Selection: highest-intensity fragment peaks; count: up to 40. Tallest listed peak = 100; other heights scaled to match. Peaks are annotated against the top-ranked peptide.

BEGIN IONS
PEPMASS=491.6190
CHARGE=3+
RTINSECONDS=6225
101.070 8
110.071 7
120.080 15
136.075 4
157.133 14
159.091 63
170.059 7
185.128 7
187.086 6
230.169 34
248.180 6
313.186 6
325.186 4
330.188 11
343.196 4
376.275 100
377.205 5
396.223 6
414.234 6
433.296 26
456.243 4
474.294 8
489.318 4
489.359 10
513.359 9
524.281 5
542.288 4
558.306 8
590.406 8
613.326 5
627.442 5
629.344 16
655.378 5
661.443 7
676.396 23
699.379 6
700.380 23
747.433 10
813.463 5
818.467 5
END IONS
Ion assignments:
* 101.070 = Imm-Q
* 157.133 = a2
* 159.091 = Imm-W
* 185.128 = b2
* 230.169 = intact tag
* 313.186 = b3
* 330.188 = y4-17^2
* 343.196 = internal ASAL
* 376.275 = y1
* 433.296 = y2
* 524.281 = b6-18
* 542.288 = b6
* 655.378 = b7
* 676.396 = y4
* 747.433 = y5
* 818.467 = y6
Sequence: ALQASALAAWGGK[TMT6plex] (confidence 99%)
Modifications: a TMT 6/10/11-plex tag on K13
Precursor error: +0.1 ppm
Organism: Felis catus
Neutral mass: 1471.835 Da

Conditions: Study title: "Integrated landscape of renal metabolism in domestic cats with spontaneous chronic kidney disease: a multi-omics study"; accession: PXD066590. Species of origin: Felis catus. Recorded for this sample: material: kidney cortex. Digestion enzyme: trypsin. Spectra were acquired on Orbitrap Fusion Lumos.